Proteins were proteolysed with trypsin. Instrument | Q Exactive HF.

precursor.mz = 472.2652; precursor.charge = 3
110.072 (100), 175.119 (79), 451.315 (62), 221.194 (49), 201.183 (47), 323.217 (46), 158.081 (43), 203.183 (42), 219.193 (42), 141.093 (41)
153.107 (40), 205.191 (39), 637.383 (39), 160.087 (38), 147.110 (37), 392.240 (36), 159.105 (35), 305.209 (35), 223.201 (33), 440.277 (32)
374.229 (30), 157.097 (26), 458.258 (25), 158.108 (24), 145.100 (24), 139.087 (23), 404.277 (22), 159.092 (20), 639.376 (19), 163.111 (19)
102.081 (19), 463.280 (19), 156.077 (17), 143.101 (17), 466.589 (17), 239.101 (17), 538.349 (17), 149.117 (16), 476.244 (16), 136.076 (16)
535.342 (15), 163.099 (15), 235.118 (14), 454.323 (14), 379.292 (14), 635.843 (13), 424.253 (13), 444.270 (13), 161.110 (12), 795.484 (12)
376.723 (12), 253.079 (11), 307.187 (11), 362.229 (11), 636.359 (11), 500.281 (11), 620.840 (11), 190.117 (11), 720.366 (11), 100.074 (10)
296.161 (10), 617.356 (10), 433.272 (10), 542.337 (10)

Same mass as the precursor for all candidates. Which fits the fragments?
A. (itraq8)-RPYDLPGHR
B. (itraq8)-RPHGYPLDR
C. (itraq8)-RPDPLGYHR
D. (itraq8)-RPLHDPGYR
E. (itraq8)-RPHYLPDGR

The answer is B. b and y ions with a match: 2 for A, 6 for B, 2 for C, 2 for D and 3 for E.

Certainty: high, 90%
Annotation: 175.119 y1, 500.281 y4, 720.366 y6, 376.723 b4²⁺, 458.258 b5²⁺, 620.840 b8²⁺, 466.589 parent-NH3³⁺, 110.072 imm. H, 136.076 imm. Y